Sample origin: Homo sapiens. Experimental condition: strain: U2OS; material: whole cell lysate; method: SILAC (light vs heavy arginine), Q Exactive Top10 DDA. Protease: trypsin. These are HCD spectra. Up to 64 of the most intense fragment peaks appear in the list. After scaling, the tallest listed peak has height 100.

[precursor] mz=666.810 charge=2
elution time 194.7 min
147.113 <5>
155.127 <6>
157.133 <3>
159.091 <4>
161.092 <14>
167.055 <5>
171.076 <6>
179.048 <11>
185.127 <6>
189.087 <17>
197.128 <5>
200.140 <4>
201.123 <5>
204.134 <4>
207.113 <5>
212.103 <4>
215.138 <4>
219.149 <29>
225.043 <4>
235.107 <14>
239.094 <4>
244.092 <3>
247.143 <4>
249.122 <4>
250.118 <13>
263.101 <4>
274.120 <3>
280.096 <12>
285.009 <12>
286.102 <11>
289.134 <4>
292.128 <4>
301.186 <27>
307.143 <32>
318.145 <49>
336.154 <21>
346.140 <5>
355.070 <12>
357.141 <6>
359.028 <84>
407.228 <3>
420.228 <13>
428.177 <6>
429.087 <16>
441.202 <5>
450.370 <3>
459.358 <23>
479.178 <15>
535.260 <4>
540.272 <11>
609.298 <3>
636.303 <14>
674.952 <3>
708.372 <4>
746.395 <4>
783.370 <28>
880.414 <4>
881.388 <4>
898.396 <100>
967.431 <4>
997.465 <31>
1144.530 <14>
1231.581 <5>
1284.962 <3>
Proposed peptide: TSFVN(deam)FTDIC(cam)K
Est. probability: 99%
Other possibilities: none
Mods: deamidation on N5 and carbamidomethylation on C10
Formula: C59H89N13O20S
What each peak is: 147.113 [y(1)]; 161.092 [a(2)]; 171.076 [b(2)-H2O]; 189.087 [b(2)]; 207.113 [int. SF-CO]; 219.149 [int. FV-CO]; 235.107 [int. SF]; 247.143 [int. FV]; 249.122 [int. FT]; 263.101 [int. N(deam)F]; 274.120 [int. IC(cam)]; 289.134 [y(2)-H2O]; 307.143 [y(2)]; 318.145 [b(3)-H2O]; 336.154 [b(3)]; 420.228 [y(3)]; 479.178 [int. N(deam)FTD]; 535.260 [y(4)]; 636.303 [y(5)]; 783.370 [y(6)]; 898.396 [y(7)]; 997.465 [y(8)]; 1144.530 [y(9)]